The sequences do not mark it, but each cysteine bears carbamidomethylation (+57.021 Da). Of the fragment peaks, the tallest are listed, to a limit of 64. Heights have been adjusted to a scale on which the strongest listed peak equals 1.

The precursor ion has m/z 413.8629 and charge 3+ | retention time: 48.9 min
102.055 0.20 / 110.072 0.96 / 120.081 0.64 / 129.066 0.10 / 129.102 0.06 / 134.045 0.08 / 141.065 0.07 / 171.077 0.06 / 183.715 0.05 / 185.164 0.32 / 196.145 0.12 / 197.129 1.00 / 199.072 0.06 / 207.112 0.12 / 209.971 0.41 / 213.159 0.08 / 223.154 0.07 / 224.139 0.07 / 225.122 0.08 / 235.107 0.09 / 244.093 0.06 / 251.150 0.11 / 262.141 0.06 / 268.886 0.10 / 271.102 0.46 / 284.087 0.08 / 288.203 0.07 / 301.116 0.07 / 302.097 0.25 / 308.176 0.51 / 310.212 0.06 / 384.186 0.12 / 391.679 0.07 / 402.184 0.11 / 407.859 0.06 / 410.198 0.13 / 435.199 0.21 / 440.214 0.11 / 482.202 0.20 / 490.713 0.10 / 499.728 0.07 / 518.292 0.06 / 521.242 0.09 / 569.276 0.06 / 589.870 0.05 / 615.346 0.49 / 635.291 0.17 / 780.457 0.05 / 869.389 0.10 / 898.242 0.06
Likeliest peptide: QLESFNHLHD, very strong, 99%
Chemical formula: C54H78N16O18; Theoretical neutral mass: 1238.5680 Da; Explained intensity: 41%; Backbone bonds with an ion: 8 of 9; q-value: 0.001; Cleavage: one end was not made by the enzyme; Stretches of unproven order: Q1-L2
Labelled peaks:
  110.07 Imm-H
  120.08 Imm-F
  271.10 y2
  435.20 y7++
  102.06 Imm-E
  635.29 y5
  384.19 y3
  440.21 b4-H2O
  490.71 y8-H2O++
  869.39 y7
  521.24 y4
  134.05 y1
  225.12 b2-NH3
  224.14 b2-H2O
  391.68 y6++
  499.73 y8++
  407.86 prec-H2O+++

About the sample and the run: The sample under study is from Arabidopsis thaliana. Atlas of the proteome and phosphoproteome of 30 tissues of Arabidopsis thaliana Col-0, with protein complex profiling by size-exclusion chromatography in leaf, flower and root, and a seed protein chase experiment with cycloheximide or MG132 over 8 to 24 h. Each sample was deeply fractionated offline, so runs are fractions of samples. Sample conditions: strain: Columbia-0; genotype: wild type. Digestion: trypsin. Acquisition: HCD on Q Exactive HF.